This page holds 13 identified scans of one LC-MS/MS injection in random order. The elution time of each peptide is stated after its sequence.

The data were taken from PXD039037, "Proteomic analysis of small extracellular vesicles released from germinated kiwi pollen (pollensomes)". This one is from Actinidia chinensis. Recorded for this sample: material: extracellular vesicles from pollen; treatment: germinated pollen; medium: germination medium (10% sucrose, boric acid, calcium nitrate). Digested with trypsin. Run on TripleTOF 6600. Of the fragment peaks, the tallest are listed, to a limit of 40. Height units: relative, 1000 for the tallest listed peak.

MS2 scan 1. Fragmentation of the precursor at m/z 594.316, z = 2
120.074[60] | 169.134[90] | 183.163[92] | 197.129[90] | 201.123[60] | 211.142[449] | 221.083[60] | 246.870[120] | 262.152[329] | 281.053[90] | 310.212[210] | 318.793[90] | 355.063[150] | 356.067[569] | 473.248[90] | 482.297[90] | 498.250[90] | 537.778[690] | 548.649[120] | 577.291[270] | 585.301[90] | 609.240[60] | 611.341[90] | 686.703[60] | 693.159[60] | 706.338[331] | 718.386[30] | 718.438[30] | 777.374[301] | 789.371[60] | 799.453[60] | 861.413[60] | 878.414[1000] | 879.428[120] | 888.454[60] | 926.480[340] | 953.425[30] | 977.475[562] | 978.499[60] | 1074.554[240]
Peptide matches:
1. LPVTAESLDSR | secure, 99%
Fragment assignments:
120.074[60] [none] | 169.134[90] [int(PV-CO)] | 183.163[92] [none] | 197.129[90] [int(PV)] | 201.123[60] [int(VT)] | 211.142[449] [b2] | 221.083[60] [none] | 246.870[120] [none] | 262.152[329] [y2] | 281.053[90] [none] | 310.212[210] [b3] | 318.793[90] [none] | 355.063[150] [none] | 356.067[569] [none] | 473.248[90] [none] | 482.297[90] [b5] | 498.250[90] [none] | 537.778[690] [y10²⁺] | 548.649[120] [none] | 577.291[270] [y5] | 585.301[90] [precursor-H2O²⁺] | 609.240[60] [none] | 611.341[90] [b6] | 686.703[60] [none] | 693.159[60] [none] | 706.338[331] [y6] | 718.386[30] [none] | 718.438[30] [none] | 777.374[301] [y7] | 789.371[60] [none] | 799.453[60] [none] | 861.413[60] [none] | 878.414[1000] [y8] | 879.428[120] [none] | 888.454[60] [none] | 926.480[340] [b9] | 953.425[30] [none] | 977.475[562] [y9] | 978.499[60] [none] | 1074.554[240] [y10]
tR = 25.2 min

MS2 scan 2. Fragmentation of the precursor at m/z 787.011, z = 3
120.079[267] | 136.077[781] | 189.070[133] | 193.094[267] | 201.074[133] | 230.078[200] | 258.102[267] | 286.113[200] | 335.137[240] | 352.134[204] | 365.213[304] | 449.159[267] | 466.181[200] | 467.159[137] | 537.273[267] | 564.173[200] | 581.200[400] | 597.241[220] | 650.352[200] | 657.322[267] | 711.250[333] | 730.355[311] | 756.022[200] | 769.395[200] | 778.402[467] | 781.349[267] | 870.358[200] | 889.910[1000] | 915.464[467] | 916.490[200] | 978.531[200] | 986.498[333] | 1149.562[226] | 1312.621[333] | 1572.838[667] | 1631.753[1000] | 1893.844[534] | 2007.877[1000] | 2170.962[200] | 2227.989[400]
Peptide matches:
1. MGYNDFGDFYYAHGALGDAFK | secure, 99%
Fragment assignments:
120.079[267] [immonium F] | 136.077[781] [immonium Y] | 189.070[133] [b2] | 193.094[267] [none] | 201.074[133] [none] | 230.078[200] [int(ND)] | 258.102[267] [none] | 286.113[200] [none] | 335.137[240] [int(GYN)] | 352.134[204] [b3] | 365.213[304] [y3] | 449.159[267] [none] | 466.181[200] [b4] | 467.159[137] [none] | 537.273[267] [y5] | 564.173[200] [b5-NH3] | 581.200[400] [b5] | 597.241[220] [none] | 650.352[200] [y6] | 657.322[267] [none] | 711.250[333] [b6-NH3] | 730.355[311] [y13²⁺] | 756.022[200] [none] | 769.395[200] [none] | 778.402[467] [y8] | 781.349[267] [precursor-NH3³⁺] | 870.358[200] [none] | 889.910[1000] [y16²⁺] | 915.464[467] [y9] | 916.490[200] [none] | 978.531[200] [none] | 986.498[333] [y10] | 1149.562[226] [y11] | 1312.621[333] [y12] | 1572.838[667] [none] | 1631.753[1000] [y15] | 1893.844[534] [y17] | 2007.877[1000] [y18] | 2170.962[200] [y19] | 2227.989[400] [y20]
tR = 39.1 min

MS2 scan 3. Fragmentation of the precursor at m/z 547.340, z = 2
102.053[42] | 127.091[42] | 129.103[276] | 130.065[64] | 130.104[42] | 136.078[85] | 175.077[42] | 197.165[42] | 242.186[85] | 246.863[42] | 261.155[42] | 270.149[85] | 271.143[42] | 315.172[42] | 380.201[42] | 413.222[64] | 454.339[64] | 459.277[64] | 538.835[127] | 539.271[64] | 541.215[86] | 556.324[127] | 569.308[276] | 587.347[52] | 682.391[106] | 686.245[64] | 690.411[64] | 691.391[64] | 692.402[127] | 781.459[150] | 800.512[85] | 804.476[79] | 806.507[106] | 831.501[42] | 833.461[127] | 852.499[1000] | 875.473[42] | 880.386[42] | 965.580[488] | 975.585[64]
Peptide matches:
1. KIAVLGFAFK | secure, 99%
Fragment assignments:
102.053[42] [none] | 127.091[42] [none] | 129.103[276] [y1-H2O] | 130.065[64] [none] | 130.104[42] [none] | 136.078[85] [none] | 175.077[42] [none] | 197.165[42] [none] | 242.186[85] [b2] | 246.863[42] [none] | 261.155[42] [none] | 270.149[85] [none] | 271.143[42] [none] | 315.172[42] [none] | 380.201[42] [none] | 413.222[64] [none] | 454.339[64] [none] | 459.277[64] [none] | 538.835[127] [precursor-NH3²⁺] | 539.271[64] [none] | 541.215[86] [none] | 556.324[127] [none] | 569.308[276] [y5] | 587.347[52] [none] | 682.391[106] [y6] | 686.245[64] [none] | 690.411[64] [none] | 691.391[64] [none] | 692.402[127] [none] | 781.459[150] [y7] | 800.512[85] [none] | 804.476[79] [none] | 806.507[106] [none] | 831.501[42] [none] | 833.461[127] [none] | 852.499[1000] [y8] | 875.473[42] [none] | 880.386[42] [none] | 965.580[488] [y9] | 975.585[64] [none]
tR = 35.7 min

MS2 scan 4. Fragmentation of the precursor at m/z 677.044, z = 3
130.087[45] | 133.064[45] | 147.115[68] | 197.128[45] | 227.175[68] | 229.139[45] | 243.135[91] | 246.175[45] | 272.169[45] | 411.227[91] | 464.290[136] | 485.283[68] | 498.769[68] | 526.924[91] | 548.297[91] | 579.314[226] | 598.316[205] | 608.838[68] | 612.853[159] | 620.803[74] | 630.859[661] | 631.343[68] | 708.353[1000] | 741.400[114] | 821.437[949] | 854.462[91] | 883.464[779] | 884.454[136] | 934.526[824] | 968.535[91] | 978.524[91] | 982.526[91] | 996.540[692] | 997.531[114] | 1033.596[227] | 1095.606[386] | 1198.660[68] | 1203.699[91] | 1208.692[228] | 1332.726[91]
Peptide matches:
1. AALDQVVEGLVLLEDAFVK | secure, 99%
Fragment assignments:
130.087[45] [y1-NH3] | 133.064[45] [none] | 147.115[68] [y1] | 197.128[45] [y3²⁺] | 227.175[68] [int(LL)] | 229.139[45] [none] | 243.135[91] [int(LE)] | 246.175[45] [none] | 272.169[45] [none] | 411.227[91] [y7²⁺] | 464.290[136] [y4] | 485.283[68] [none] | 498.769[68] [none] | 526.924[91] [none] | 548.297[91] [none] | 579.314[226] [y5] | 598.316[205] [b6] | 608.838[68] [none] | 612.853[159] [none] | 620.803[74] [none] | 630.859[661] [none] | 631.343[68] [none] | 708.353[1000] [y6] | 741.400[114] [none] | 821.437[949] [y7] | 854.462[91] [none] | 883.464[779] [b9] | 884.454[136] [none] | 934.526[824] [y8] | 968.535[91] [none] | 978.524[91] [b10-H2O] | 982.526[91] [none] | 996.540[692] [b10] | 997.531[114] [none] | 1033.596[227] [y9] | 1095.606[386] [b11] | 1198.660[68] [none] | 1203.699[91] [y11] | 1208.692[228] [b12] | 1332.726[91] [y12]
tR = 46.1 min

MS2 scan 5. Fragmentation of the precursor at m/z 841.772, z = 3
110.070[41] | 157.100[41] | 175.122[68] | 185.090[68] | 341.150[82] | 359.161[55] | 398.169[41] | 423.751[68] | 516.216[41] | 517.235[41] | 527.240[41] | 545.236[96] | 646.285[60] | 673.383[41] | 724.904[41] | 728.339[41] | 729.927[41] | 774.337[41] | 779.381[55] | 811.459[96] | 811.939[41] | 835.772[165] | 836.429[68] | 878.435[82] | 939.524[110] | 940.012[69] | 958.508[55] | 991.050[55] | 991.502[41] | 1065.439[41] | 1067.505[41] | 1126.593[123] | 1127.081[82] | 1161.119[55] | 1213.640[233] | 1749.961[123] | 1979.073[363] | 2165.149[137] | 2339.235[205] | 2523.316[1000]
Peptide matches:
1. PSSSWTQQYLSGLLESARPFLR | secure, 99%
Fragment assignments:
110.070[41] [none] | 157.100[41] [a2] | 175.122[68] [y1] | 185.090[68] [b2] | 341.150[82] [b4-H2O] | 359.161[55] [b4] | 398.169[41] [none] | 423.751[68] [y7²⁺] | 516.216[41] [none] | 517.235[41] [none] | 527.240[41] [none] | 545.236[96] [b5] | 646.285[60] [b6] | 673.383[41] [y12²⁺] | 724.904[41] [none] | 728.339[41] [none] | 729.927[41] [y13²⁺] | 774.337[41] [b7] | 779.381[55] [none] | 811.459[96] [y14²⁺] | 811.939[41] [none] | 835.772[165] [precursor-H2O³⁺] | 836.429[68] [none] | 878.435[82] [none] | 939.524[110] [y16²⁺] | 940.012[69] [none] | 958.508[55] [y8-NH3] | 991.050[55] [none] | 991.502[41] [none] | 1065.439[41] [none] | 1067.505[41] [none] | 1126.593[123] [y19²⁺] | 1127.081[82] [none] | 1161.119[55] [y20-H2O²⁺] | 1213.640[233] [y21²⁺] | 1749.961[123] [y15] | 1979.073[363] [y17] | 2165.149[137] [y18] | 2339.235[205] [y20] | 2523.316[1000] [precursor]
tR = 44.0 min

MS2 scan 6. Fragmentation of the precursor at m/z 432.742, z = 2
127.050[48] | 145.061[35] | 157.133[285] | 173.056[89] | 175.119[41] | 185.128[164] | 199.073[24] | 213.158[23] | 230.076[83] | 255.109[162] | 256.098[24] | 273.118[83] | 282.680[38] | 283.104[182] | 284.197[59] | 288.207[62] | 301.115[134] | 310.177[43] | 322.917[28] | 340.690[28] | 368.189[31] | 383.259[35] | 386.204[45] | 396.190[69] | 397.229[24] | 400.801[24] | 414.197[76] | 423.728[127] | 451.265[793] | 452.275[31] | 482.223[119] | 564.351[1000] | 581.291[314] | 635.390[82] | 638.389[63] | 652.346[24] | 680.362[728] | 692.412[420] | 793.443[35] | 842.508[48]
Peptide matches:
1. ALVVGDYK | probable, 90%
Fragment assignments:
127.050[48] [none] | 145.061[35] [none] | 157.133[285] [a2] | 173.056[89] [none] | 175.119[41] [none] | 185.128[164] [b2] | 199.073[24] [none] | 213.158[23] [none] | 230.076[83] [none] | 255.109[162] [none] | 256.098[24] [none] | 273.118[83] [none] | 282.680[38] [none] | 283.104[182] [none] | 284.197[59] [b3] | 288.207[62] [none] | 301.115[134] [none] | 310.177[43] [y2] | 322.917[28] [none] | 340.690[28] [y6²⁺] | 368.189[31] [none] | 383.259[35] [b4] | 386.204[45] [none] | 396.190[69] [none] | 397.229[24] [y7²⁺] | 400.801[24] [none] | 414.197[76] [none] | 423.728[127] [none] | 451.265[793] [none] | 452.275[31] [none] | 482.223[119] [y4] | 564.351[1000] [none] | 581.291[314] [y5] | 635.390[82] [none] | 638.389[63] [none] | 652.346[24] [none] | 680.362[728] [y6] | 692.412[420] [none] | 793.443[35] [y7] | 842.508[48] [none]
tR = 23.9 min

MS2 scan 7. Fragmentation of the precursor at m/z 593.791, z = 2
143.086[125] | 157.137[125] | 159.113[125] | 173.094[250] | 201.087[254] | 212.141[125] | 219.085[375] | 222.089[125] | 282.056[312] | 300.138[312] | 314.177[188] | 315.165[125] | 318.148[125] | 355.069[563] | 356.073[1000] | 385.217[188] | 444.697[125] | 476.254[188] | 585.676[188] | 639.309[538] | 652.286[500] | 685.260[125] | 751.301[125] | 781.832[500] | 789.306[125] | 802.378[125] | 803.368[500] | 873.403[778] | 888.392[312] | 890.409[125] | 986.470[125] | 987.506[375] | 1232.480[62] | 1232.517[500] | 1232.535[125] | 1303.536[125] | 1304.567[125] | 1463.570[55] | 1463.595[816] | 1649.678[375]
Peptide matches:
1. AEIAYYSQNK | secure, 99%
Fragment assignments:
143.086[125] [none] | 157.137[125] [none] | 159.113[125] [none] | 173.094[250] [a2] | 201.087[254] [b2] | 212.141[125] [none] | 219.085[375] [none] | 222.089[125] [none] | 282.056[312] [none] | 300.138[312] [none] | 314.177[188] [b3] | 315.165[125] [none] | 318.148[125] [none] | 355.069[563] [none] | 356.073[1000] [none] | 385.217[188] [none] | 444.697[125] [none] | 476.254[188] [y4] | 585.676[188] [none] | 639.309[538] [y5] | 652.286[500] [none] | 685.260[125] [none] | 751.301[125] [none] | 781.832[500] [none] | 789.306[125] [none] | 802.378[125] [y6] | 803.368[500] [none] | 873.403[778] [y7] | 888.392[312] [none] | 890.409[125] [none] | 986.470[125] [none] | 987.506[375] [none] | 1232.480[62] [none] | 1232.517[500] [none] | 1232.535[125] [none] | 1303.536[125] [none] | 1304.567[125] [none] | 1463.570[55] [none] | 1463.595[816] [none] | 1649.678[375] [none]
tR = 21.1 min

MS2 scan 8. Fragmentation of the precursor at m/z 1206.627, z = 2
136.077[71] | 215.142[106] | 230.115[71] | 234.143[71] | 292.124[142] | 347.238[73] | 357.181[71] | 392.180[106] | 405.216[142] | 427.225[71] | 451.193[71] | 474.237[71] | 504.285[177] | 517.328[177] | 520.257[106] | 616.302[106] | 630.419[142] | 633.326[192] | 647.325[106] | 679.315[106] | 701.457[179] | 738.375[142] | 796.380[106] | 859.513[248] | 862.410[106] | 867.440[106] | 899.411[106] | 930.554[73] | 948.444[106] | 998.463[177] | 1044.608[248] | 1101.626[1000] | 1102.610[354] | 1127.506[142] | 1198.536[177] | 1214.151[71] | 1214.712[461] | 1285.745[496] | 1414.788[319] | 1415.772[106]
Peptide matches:
1. LYQVEYAMEAIGNAGTAIGILSK | secure, 99%
Fragment assignments:
136.077[71] [immonium Y] | 215.142[106] [none] | 230.115[71] [int(AGT)] | 234.143[71] [y2] | 292.124[142] [none] | 347.238[73] [none] | 357.181[71] [none] | 392.180[106] [int(VEY)] | 405.216[142] [b3] | 427.225[71] [none] | 451.193[71] [none] | 474.237[71] [none] | 504.285[177] [b4] | 517.328[177] [y5] | 520.257[106] [none] | 616.302[106] [b5-NH3] | 630.419[142] [y6] | 633.326[192] [b5] | 647.325[106] [none] | 679.315[106] [none] | 701.457[179] [y7] | 738.375[142] [none] | 796.380[106] [b6] | 859.513[248] [y9] | 862.410[106] [none] | 867.440[106] [b7] | 899.411[106] [none] | 930.554[73] [y10] | 948.444[106] [none] | 998.463[177] [b8] | 1044.608[248] [y11] | 1101.626[1000] [y12] | 1102.610[354] [none] | 1127.506[142] [b9] | 1198.536[177] [b10] | 1214.151[71] [none] | 1214.712[461] [y13] | 1285.745[496] [y14] | 1414.788[319] [y15] | 1415.772[106] [none]
tR = 44.6 min

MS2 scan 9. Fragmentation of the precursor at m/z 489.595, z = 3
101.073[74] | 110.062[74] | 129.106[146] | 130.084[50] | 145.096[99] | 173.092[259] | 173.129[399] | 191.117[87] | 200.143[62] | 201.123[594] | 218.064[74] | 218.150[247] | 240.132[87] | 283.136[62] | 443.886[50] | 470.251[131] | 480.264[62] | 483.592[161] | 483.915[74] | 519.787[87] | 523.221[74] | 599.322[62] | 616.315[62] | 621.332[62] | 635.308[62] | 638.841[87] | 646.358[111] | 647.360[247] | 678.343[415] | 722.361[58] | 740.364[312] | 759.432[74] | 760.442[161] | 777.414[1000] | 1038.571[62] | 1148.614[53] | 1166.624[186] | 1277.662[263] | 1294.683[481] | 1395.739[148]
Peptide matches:
1. ATQQVAKPFYDAK | secure, 99%
Fragment assignments:
101.073[74] [immonium Q] | 110.062[74] [none] | 129.106[146] [none] | 130.084[50] [none] | 145.096[99] [a2] | 173.092[259] [b2] | 173.129[399] [none] | 191.117[87] [none] | 200.143[62] [none] | 201.123[594] [y2-NH3] | 218.064[74] [none] | 218.150[247] [y2] | 240.132[87] [none] | 283.136[62] [none] | 443.886[50] [none] | 470.251[131] [y8²⁺] | 480.264[62] [none] | 483.592[161] [precursor-H2O³⁺] | 483.915[74] [precursor-NH3³⁺] | 519.787[87] [y9²⁺] | 523.221[74] [int(PFYD)] | 599.322[62] [b6] | 616.315[62] [b11-H2O²⁺] | 621.332[62] [none] | 635.308[62] [none] | 638.841[87] [y11-H2O²⁺] | 646.358[111] [none] | 647.360[247] [none] | 678.343[415] [none] | 722.361[58] [y6-H2O] | 740.364[312] [y6] | 759.432[74] [none] | 760.442[161] [none] | 777.414[1000] [none] | 1038.571[62] [y9] | 1148.614[53] [y10-H2O] | 1166.624[186] [y10] | 1277.662[263] [y11-NH3] | 1294.683[481] [y11] | 1395.739[148] [y12]
tR = 21.6 min

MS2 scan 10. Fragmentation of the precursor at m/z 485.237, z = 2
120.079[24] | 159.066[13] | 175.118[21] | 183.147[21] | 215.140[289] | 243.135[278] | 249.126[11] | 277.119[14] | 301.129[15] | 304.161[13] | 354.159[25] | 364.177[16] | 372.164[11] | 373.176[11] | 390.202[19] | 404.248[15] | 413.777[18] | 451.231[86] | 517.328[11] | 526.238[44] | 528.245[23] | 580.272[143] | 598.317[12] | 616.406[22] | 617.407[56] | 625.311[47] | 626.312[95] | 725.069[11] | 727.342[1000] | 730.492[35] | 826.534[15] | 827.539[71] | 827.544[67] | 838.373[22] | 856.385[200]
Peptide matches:
1. LEFEFER | probable, 95%
2. IEFEFER | outside chance, 5%
These differ only by I and L, which have the same mass.
Fragment assignments for the leading candidate:
120.079[24] [immonium F] | 159.066[13] [none] | 175.118[21] [y1] | 183.147[21] [none] | 215.140[289] [a2] | 243.135[278] [b2] | 249.126[11] [int(EF-CO)] | 277.119[14] [int(EF)] | 301.129[15] [none] | 304.161[13] [y2] | 354.159[25] [none] | 364.177[16] [y5²⁺] | 372.164[11] [none] | 373.176[11] [none] | 390.202[19] [b3] | 404.248[15] [none] | 413.777[18] [none] | 451.231[86] [y3] | 517.328[11] [none] | 526.238[44] [none] | 528.245[23] [none] | 580.272[143] [y4] | 598.317[12] [none] | 616.406[22] [none] | 617.407[56] [none] | 625.311[47] [none] | 626.312[95] [none] | 725.069[11] [none] | 727.342[1000] [y5] | 730.492[35] [none] | 826.534[15] [none] | 827.539[71] [none] | 827.544[67] [none] | 838.373[22] [y6-H2O] | 856.385[200] [y6]
tR = 31.7 min

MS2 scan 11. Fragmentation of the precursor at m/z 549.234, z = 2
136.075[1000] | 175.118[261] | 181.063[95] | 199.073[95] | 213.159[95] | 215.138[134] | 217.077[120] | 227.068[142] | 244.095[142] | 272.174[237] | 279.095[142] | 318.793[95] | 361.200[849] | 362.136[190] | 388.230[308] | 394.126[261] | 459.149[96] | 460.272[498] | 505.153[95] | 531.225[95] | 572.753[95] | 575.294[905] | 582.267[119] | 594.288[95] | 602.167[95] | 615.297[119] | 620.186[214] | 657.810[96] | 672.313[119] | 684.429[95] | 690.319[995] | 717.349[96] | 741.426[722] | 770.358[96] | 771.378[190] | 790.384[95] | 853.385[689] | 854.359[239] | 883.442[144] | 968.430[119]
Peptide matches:
1. EDYDDVWR | probable, 90%
Fragment assignments:
136.075[1000] [immonium Y] | 175.118[261] [y1] | 181.063[95] [none] | 199.073[95] [none] | 213.159[95] [none] | 215.138[134] [none] | 217.077[120] [none] | 227.068[142] [b2-H2O] | 244.095[142] [none] | 272.174[237] [none] | 279.095[142] [int(DY)] | 318.793[95] [none] | 361.200[849] [y2] | 362.136[190] [none] | 388.230[308] [none] | 394.126[261] [int(DYD)] | 459.149[96] [none] | 460.272[498] [y3] | 505.153[95] [b4-H2O] | 531.225[95] [none] | 572.753[95] [none] | 575.294[905] [y4] | 582.267[119] [none] | 594.288[95] [none] | 602.167[95] [none] | 615.297[119] [none] | 620.186[214] [b5-H2O] | 657.810[96] [none] | 672.313[119] [y5-H2O] | 684.429[95] [none] | 690.319[995] [y5] | 717.349[96] [none] | 741.426[722] [none] | 770.358[96] [none] | 771.378[190] [none] | 790.384[95] [none] | 853.385[689] [y6] | 854.359[239] [none] | 883.442[144] [none] | 968.430[119] [y7]
tR = 27.8 min

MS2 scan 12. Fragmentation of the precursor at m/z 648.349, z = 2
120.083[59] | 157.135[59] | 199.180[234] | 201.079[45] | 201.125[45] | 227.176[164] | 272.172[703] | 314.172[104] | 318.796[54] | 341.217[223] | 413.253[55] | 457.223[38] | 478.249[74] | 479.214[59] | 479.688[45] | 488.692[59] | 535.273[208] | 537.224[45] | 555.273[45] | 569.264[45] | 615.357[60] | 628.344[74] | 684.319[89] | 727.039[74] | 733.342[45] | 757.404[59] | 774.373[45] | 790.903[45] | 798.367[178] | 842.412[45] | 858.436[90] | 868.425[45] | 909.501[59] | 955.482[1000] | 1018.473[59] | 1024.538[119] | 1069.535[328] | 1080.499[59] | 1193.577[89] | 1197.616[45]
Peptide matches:
1. LLNPTELQDPR | secure, 99%
Fragment assignments:
120.083[59] [none] | 157.135[59] [none] | 199.180[234] [a2] | 201.079[45] [none] | 201.125[45] [none] | 227.176[164] [b2] | 272.172[703] [y2] | 314.172[104] [none] | 318.796[54] [none] | 341.217[223] [b3] | 413.253[55] [none] | 457.223[38] [none] | 478.249[74] [y8²⁺] | 479.214[59] [none] | 479.688[45] [none] | 488.692[59] [none] | 535.273[208] [y9²⁺] | 537.224[45] [none] | 555.273[45] [none] | 569.264[45] [none] | 615.357[60] [none] | 628.344[74] [y5] | 684.319[89] [int(PTELQD)] | 727.039[74] [none] | 733.342[45] [none] | 757.404[59] [none] | 774.373[45] [none] | 790.903[45] [none] | 798.367[178] [none] | 842.412[45] [none] | 858.436[90] [y7] | 868.425[45] [none] | 909.501[59] [b8] | 955.482[1000] [y8] | 1018.473[59] [none] | 1024.538[119] [b9] | 1069.535[328] [y9] | 1080.499[59] [none] | 1193.577[89] [none] | 1197.616[45] [none]
tR = 28.3 min

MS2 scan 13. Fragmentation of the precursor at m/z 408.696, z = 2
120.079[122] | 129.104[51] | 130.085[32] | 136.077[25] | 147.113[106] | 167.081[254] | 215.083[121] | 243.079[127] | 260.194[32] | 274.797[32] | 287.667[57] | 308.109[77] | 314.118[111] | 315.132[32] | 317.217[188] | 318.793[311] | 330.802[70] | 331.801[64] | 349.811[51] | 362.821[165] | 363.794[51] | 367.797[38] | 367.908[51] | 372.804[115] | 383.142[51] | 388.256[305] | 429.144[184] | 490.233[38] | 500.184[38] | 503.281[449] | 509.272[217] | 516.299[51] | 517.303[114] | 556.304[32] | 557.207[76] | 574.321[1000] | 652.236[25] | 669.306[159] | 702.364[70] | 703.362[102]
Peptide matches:
1. (pyro)-QMADAGIK | probable, 90%
Fragment assignments:
120.079[122] [none] | 129.104[51] [y1-H2O] | 130.085[32] [y1-NH3] | 136.077[25] [none] | 147.113[106] [y1] | 167.081[254] [none] | 215.083[121] [a2] | 243.079[127] [b2] | 260.194[32] [y2] | 274.797[32] [none] | 287.667[57] [y6²⁺] | 308.109[77] [none] | 314.118[111] [b3] | 315.132[32] [int(ADAG)] | 317.217[188] [y3] | 318.793[311] [none] | 330.802[70] [none] | 331.801[64] [none] | 349.811[51] [none] | 362.821[165] [none] | 363.794[51] [none] | 367.797[38] [none] | 367.908[51] [none] | 372.804[115] [none] | 383.142[51] [none] | 388.256[305] [y4] | 429.144[184] [b4] | 490.233[38] [none] | 500.184[38] [b5] | 503.281[449] [y5] | 509.272[217] [none] | 516.299[51] [none] | 517.303[114] [none] | 556.304[32] [y6-H2O] | 557.207[76] [b6] | 574.321[1000] [y6] | 652.236[25] [none] | 669.306[159] [none] | 702.364[70] [none] | 703.362[102] [none]
tR = 23.2 min